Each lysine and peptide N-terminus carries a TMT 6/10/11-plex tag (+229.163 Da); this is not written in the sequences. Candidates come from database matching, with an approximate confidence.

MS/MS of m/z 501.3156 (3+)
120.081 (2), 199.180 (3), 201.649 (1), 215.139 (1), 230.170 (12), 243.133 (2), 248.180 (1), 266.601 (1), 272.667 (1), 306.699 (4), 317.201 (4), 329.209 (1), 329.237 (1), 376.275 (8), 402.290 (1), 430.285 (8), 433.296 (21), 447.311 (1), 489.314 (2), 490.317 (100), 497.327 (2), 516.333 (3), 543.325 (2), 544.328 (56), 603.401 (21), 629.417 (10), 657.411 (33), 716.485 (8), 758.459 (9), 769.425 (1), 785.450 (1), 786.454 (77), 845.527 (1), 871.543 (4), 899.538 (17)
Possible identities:
1) SLNIELIGGK	99%
Modifications: only the fixed ones
Elemental formula: C62[13C]8H122N14[15N]2O19
Explained intensity: 94%
Backbone bonds with an ion: 9 of 9
Taxon: Drosophila melanogaster
Stretches of unproven order: none
Annotated peaks: 376.275 = y1; 433.296 = y2; 490.317 = y3; 603.401 = y4; 716.485 = y5; 845.527 = y6; 317.201 = b1; 430.285 = b2; 544.328 = b3; 657.411 = b4; 786.454 = b5; 899.538 = b6; 769.425 = b5-NH3; 402.290 = a2; 516.333 = a3; 629.417 = a4; 758.459 = a5; 871.543 = a6; 215.139 = internal IE-CO; 243.133 = internal IE; 230.170 = cleaved tag

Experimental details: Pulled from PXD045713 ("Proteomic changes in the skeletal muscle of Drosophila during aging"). In terms of species, the sample is from Drosophila melanogaster. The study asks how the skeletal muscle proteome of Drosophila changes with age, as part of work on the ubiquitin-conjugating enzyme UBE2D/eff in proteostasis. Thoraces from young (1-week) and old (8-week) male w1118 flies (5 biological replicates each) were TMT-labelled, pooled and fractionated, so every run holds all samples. Sample details: run type: fraction series; strain: w1118; material: thorax (skeletal muscle), male; mixed conditions: age 1 week and 8 weeks; fraction: 3. The proteins were cleaved with trypsin. Acquisition details: instrument Orbitrap Fusion, fragmentation HCD.